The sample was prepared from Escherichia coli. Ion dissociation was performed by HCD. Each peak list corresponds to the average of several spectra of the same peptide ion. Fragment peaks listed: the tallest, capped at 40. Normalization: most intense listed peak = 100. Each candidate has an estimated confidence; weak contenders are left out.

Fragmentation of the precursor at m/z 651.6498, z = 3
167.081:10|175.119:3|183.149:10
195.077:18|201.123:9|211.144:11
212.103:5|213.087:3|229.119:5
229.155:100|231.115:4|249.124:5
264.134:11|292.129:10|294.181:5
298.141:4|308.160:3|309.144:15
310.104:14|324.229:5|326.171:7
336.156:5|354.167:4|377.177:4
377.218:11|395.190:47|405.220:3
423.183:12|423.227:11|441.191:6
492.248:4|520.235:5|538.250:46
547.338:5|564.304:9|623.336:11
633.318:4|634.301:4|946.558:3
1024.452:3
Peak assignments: 294.181 y2; 547.338 y4
Top hit: SGVDFEIVNNESDPRFK, uncertain